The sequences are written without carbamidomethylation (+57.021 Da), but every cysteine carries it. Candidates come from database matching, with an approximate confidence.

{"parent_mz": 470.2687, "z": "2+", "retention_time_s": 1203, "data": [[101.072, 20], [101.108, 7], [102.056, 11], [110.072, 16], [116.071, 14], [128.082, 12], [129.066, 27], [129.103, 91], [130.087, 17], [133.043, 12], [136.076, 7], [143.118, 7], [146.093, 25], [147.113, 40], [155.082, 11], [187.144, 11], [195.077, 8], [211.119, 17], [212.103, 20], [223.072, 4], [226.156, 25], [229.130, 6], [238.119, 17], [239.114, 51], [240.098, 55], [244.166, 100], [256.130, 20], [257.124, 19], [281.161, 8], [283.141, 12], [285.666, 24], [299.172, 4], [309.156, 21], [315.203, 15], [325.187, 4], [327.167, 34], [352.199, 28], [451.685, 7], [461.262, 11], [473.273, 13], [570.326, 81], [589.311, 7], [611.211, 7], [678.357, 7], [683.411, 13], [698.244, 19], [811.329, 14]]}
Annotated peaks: y1 +K at 147.113, y2 +P at 244.166, y3 +A at 315.203, y5 +GT at 473.273, y6 +P at 570.326, y6++ at 285.666, y7 +I at 683.411, b2 +QQ at 257.124, y1-H2O at 129.103, y1-NH3 at 130.087, y2-H2O at 226.156, b2-H2O at 239.114, b2-NH3 at 240.098, b3-H2O at 352.199, b7-H2O at 678.357, a1 at 101.072, a2 at 229.130, precursor-H2O++ at 461.262, internal-PG at 155.082, internal-PGT-H2O at 238.119, internal-PGT at 256.130, internal-PGTA at 327.167, immonium K at 101.108
Leading candidate: QQIPGTAPK
Posterior probability: 90%
Competing matches: QQLPGTAPK 10%
Leucine and isoleucine cannot be told apart here.
PTMs: none
Theoretical neutral mass: 938.5185 Da
Precursor mass error: +4.6 ppm
Bonds covered: 6 of 8
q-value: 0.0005
Peptide ends: one end was not made by the enzyme
Order not fixed by the main ion series: G5-T6

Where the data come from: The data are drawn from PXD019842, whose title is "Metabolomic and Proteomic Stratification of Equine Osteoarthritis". In terms of species, the sample is from Equus caballus. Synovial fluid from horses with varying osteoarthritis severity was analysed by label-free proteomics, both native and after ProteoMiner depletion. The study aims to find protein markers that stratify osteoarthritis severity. Digestion: trypsin. Instrument | Q Exactive.